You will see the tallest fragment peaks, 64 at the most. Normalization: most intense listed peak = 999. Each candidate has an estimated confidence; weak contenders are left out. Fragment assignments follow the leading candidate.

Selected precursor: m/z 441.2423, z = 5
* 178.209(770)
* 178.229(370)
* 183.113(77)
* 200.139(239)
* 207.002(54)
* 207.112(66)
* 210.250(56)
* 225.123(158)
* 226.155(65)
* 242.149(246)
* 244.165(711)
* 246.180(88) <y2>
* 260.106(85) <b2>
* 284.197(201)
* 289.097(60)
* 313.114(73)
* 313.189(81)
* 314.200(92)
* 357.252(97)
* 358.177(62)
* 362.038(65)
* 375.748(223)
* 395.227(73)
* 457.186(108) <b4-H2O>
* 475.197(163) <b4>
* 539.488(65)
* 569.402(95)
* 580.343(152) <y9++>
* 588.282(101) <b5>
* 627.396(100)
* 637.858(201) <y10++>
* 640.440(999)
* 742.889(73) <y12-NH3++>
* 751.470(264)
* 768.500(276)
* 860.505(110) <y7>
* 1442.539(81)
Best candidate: VC[Carbamidomethyl]QSLINLDGK[GG]LHQHVVK
Chance of being right: 0.90
Other contenders: none
PTMs: carbamidomethylation on C2 and a diglycine remnant of ubiquitin on K11 | Theoretical neutral mass: 2201.1739 Da | Explained intensity: 16% | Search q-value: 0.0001 | Protein's organism: Homo sapiens | Precursor neutral mass: 2201.175 Da | Order taken from the database: V1-C2, Q3-S4, I6-L8, G10-K11, L12-V16, V17-K18

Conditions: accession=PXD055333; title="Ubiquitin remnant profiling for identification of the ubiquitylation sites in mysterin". Species of origin: Homo sapiens. Sample details: strain: HEK293T; material: cells; genotype: mysterin RING finger and RZ finger mutant (H4014N/H4509A) overexpression; extract: K-ε-GG ubiquitin remnant peptide enrichment. The protease used was trypsin. Acquisition: HCD on Orbitrap Fusion Lumos.